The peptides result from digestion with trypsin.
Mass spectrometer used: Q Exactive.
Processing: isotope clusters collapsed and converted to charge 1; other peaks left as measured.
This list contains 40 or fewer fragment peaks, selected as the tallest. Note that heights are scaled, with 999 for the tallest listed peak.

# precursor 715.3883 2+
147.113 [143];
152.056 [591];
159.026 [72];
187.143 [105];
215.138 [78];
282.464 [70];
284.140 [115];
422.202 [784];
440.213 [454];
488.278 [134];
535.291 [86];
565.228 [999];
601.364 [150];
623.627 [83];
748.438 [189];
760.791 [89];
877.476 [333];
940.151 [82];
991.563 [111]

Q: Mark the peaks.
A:
m/z 147.113: y1
m/z 488.278: y4
m/z 601.364: y5
m/z 748.438: y6
m/z 877.476: y7
m/z 440.213: b4
m/z 422.202: b4-18
m/z 535.291: b5-18
m/z 187.143: internal-IT-28
m/z 215.138: internal-IT

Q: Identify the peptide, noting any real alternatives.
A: (pyro)-QNITLEFLNQVK
Probability correct: 99%
Could also be: -

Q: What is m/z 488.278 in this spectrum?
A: Identity of m/z 488.278: y4 - the last 4 residues (NQVK), charge 1+.

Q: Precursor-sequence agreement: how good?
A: With a calculated m/z of 715.3879, the error comes to +0.5 ppm.